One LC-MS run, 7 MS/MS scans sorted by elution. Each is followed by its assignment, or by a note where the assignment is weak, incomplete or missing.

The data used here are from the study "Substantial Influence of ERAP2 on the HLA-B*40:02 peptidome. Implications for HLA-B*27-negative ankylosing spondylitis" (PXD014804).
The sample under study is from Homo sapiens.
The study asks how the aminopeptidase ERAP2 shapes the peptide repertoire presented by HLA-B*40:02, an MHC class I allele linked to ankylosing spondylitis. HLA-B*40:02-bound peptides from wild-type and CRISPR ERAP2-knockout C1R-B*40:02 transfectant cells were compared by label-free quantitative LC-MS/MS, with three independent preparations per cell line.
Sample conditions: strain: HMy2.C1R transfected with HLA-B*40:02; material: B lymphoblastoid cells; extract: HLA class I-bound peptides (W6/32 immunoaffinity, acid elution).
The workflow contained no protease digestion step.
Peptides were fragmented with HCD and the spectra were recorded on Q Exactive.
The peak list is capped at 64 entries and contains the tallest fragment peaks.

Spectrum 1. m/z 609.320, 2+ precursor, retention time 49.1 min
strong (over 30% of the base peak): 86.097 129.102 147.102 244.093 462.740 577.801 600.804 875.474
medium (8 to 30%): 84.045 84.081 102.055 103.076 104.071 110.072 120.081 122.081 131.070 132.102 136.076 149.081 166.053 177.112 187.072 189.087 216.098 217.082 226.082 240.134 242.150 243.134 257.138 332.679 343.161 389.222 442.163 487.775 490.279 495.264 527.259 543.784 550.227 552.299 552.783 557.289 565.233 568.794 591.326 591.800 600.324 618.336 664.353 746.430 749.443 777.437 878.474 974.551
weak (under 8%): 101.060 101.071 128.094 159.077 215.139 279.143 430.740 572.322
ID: none found
Precursor neutral mass: 1216.625 Da

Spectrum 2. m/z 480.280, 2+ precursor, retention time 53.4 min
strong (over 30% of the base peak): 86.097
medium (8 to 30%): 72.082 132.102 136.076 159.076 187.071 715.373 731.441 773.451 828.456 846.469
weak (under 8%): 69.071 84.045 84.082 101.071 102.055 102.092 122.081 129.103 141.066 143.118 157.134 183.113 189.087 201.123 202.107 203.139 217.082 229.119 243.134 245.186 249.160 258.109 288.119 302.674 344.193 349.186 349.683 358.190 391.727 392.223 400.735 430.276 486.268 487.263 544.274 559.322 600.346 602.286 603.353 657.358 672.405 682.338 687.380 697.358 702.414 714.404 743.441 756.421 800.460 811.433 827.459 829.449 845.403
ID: IDTRTQIL (0.80)
Precursor neutral mass: 958.545 Da
Fragment ions: 84.05 = Imm-Q-NH3, 86.10 = Imm-L/I, 101.07 = Imm-Q, 132.10 = y1, 189.09 = internal DT-CO, 201.12 = a2, 217.08 = internal DT, 229.12 = b2, 245.19 = y2, 349.19 = b6-H2O^2, 358.19 = b6^2, 486.27 = b4, 487.26 = internal TRTQ, 687.38 = a6, 697.36 = b6-H2O, 715.37 = b6, 731.44 = y6, 800.46 = a7, 811.43 = b7-NH3, 828.46 = b7, 829.45 = y7-NH3, 846.47 = y7

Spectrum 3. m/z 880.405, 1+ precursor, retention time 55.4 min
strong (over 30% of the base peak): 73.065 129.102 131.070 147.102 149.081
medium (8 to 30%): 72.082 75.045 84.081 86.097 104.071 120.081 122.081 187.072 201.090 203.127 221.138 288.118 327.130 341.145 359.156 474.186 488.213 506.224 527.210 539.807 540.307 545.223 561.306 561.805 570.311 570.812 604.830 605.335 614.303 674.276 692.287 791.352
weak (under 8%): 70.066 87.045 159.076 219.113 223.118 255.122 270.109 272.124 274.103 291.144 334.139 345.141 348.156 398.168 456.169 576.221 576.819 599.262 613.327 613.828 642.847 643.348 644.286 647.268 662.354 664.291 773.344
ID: GESAEAFVA (0.90)
Modified residues: none
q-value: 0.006
Source protein: U3 small nucleolar RNA-associated protein 6 homolog (UTP6, Q9NYH9)
Precursor neutral mass: 879.398 Da
Fragment ions: 72.08 = Imm-V, 120.08 = Imm-F, 159.08 = a2, 187.07 = b2, 274.10 = b3, 327.13 = b4-H2O, 345.14 = b4, 456.17 = b5-H2O, 474.19 = b5, 527.21 = b6-H2O, 545.22 = b6, 664.29 = a7, 674.28 = b7-H2O, 692.29 = b7, 773.34 = b8-H2O, 791.35 = b8

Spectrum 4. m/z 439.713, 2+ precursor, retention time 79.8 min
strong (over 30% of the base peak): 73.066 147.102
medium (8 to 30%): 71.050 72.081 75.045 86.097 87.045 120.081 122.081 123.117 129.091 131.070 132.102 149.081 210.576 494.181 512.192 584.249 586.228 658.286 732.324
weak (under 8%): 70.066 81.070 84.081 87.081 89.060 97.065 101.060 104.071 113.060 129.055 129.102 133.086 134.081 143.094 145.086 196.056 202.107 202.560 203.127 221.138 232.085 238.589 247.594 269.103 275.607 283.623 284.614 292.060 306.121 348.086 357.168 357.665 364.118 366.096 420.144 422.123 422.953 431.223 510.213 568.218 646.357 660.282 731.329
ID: no reliable match
Precursor neutral mass: 877.411 Da

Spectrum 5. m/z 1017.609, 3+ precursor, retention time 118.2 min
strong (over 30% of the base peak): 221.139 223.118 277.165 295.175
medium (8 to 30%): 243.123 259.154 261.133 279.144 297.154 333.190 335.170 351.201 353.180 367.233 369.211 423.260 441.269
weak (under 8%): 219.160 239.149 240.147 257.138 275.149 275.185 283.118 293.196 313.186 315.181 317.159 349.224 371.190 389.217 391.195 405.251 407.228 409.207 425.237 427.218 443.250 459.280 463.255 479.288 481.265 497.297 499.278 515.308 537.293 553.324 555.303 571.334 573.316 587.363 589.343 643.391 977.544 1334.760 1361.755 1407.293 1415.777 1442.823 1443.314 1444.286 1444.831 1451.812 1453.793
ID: unknown
Precursor neutral mass: 3049.805 Da

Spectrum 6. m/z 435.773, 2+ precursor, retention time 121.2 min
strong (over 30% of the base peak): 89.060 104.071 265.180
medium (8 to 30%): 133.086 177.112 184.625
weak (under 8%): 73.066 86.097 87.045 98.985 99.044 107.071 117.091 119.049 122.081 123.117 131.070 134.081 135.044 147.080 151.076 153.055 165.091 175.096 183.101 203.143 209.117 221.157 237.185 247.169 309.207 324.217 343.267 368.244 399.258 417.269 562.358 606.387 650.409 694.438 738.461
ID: unknown
Precursor neutral mass: 869.531 Da

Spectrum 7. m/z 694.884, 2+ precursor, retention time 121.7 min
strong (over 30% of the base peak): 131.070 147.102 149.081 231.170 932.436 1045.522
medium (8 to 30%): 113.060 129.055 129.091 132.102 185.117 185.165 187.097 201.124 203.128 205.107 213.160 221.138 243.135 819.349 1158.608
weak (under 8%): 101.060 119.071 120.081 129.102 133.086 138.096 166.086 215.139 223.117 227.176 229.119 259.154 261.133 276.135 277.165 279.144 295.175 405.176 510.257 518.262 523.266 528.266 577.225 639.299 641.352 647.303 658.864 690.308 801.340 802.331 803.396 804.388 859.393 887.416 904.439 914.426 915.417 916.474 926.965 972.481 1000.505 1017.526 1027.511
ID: LEFQEGDIILVL (0.90)
Modified residues: none
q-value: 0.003
Source protein: Neutrophil cytosol factor 2 (NCF2, P19878)
Precursor neutral mass: 1387.753 Da
Fragment ions: 120.08 = Imm-F, 132.10 = y1, 213.16 = y2-H2O, 215.14 = a2, 231.17 = y2, 243.14 = b2, 405.18 = internal EFQ, 518.26 = b4, 647.30 = b5, 801.34 = b7-H2O, 802.33 = b7-NH3, 819.35 = b7, 904.44 = a8, 914.43 = b8-H2O, 915.42 = b8-NH3, 932.44 = b8, 1017.53 = a9, 1027.51 = b9-H2O, 1045.52 = b9, 1158.61 = b10